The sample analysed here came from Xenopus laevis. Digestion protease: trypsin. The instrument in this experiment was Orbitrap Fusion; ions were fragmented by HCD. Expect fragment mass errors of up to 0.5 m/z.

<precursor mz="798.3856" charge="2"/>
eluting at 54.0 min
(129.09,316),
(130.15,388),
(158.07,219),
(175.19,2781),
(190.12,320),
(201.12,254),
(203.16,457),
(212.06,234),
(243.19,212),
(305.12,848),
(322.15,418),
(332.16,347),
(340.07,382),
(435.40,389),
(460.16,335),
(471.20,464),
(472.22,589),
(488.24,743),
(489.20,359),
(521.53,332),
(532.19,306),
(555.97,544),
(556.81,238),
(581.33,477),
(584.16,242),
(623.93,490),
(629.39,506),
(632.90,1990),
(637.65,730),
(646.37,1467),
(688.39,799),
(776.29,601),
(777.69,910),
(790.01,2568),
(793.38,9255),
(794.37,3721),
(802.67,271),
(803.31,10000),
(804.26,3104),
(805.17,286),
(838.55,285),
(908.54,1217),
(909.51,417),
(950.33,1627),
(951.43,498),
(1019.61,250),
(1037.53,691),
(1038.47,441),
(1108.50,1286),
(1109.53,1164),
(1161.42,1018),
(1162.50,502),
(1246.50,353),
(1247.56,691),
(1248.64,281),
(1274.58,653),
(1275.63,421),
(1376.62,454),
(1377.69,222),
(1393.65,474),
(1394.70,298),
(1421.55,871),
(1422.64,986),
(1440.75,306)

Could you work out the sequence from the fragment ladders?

Given a precursor m/z of 798.3856 and a charge of 2+, the neutral mass equals 1594.757 Da.

y series (read from the C-terminus; start 19.018, water plus a proton):
y1 175.19: +156.17 = R
y2 322.15: +146.96 = F
y3 435.40: +113.25 = L/I
y5 646.37: +210.97 = a gap that could be N + P
y6 793.38: +147.01 = F
y7 908.54: +115.16 = D
y8 1037.53: +128.99 = E
y9 1108.50: +70.97 = A
From the last y ion to the intact peptide (MH+): 487.26 = a gap (residues unknown)

From the N-terminus, the b series, with one proton (1.007) as its origin:
b2 203.16: +202.15 = a gap that could be A + M, or C + V, or D + S, or T + T
b3 332.16: +129.00 = E
b4 488.24: +156.08 = R
b6 688.39: +200.15 = a gap that could be A + E, or C + P, or L/I + S, or T + V
b7 803.31: +114.92 = D
b8 950.33: +147.02 = F
b10 1161.42: +211.09 = a gap that could be N + P
b11 1274.58: +113.16 = L/I
b12 1421.55: +146.97 = F
Remainder from the last b ion to MH+ minus water: 156.20 = R

The steps fix [gap 202.15]ERAEDF[gap 211.09]LFR, where a mass stands for residues that they leave open. Mass does not tell L from I, so L stands for either.

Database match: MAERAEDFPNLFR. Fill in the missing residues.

The gap of 202.15 is MA, calculated 202.078.
The gap of 211.09 is PN, calculated 211.096.
The peptide's calculated mass is 1594.756 Da.

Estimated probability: 0.99
Fragment annotation:
| m/z | ion |
|---|---|
| 158.07 | y1-NH3 |
| 175.19 | y1 |
| 203.16 | b2 |
| 305.12 | y2-NH3 |
| 322.15 | y2 |
| 332.16 | b3 |
| 435.40 | y3 |
| 460.16 | a4 |
| 471.20 | b4-NH3 |
| 488.24 | b4 |
| 532.19 | y4-NH3 |
| 629.39 | y5-NH3 |
| 632.90 | y10^2+ |
| 646.37 | y5 |
| 688.39 | b6 |
| 793.38 | y6 |
| 794.37 | y6 isotope |
| 803.31 | b7 |
| 804.26 | b7 isotope |
| 908.54 | y7 |
| 909.51 | y7 isotope |
| 950.33 | b8 |
| 951.43 | b8 isotope |
| 1037.53 | y8 |
| 1038.47 | y8 isotope |
| 1108.50 | y9 |
| 1161.42 | b10 |
| 1162.50 | b10 isotope |
| 1247.56 | y10-NH3 |
| 1248.64 | y10-NH3 isotope |
| 1274.58 | b11 |
| 1275.63 | b11 isotope |
| 1376.62 | y11-NH3 |
| 1377.69 | y11-NH3 isotope |
| 1421.55 | b12 |